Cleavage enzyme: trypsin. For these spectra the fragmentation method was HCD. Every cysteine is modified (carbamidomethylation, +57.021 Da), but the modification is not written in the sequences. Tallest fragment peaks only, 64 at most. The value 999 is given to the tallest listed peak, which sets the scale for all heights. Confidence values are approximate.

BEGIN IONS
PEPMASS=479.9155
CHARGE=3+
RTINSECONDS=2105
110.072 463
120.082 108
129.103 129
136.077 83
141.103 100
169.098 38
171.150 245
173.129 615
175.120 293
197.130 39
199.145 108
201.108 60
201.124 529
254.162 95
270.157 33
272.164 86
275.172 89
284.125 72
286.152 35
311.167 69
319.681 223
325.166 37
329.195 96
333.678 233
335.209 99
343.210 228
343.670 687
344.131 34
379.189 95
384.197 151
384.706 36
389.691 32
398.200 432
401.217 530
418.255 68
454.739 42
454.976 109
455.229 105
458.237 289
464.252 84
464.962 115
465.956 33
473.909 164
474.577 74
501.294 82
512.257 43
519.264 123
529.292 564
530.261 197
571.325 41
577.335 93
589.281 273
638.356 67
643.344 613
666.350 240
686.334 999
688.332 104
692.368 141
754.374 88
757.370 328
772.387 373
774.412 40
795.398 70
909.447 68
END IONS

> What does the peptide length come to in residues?
11 residues long.

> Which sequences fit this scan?
RPFQHELEPER
Conf.: confident

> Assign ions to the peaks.
175.120 (y1) | 401.217 (y3) | 530.261 (y4) | 643.344 (y5) | 772.387 (y6) | 909.447 (y7) | 455.229 (y7++) | 254.162 (b2) | 529.292 (b4) | 666.350 (b5) | 333.678 (b5++) | 795.398 (b6) | 398.200 (b6++) | 454.739 (b7++) | 519.264 (b8++) | 286.152 (y2-H2O) | 754.374 (y6-H2O) | 325.166 (b5-NH3++) | 389.691 (b6-NH3++) | 501.294 (a4) | 638.356 (a5) | 473.909 (precursor-H2O+++) | 110.072 (imm(H)) | 120.082 (imm(F))

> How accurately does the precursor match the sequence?
The theoretical m/z is 479.9126, which gives an error of +6.0 ppm.

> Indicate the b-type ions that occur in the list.
b2, b4, b5, b6, b7 and b8.

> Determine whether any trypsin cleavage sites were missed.
None.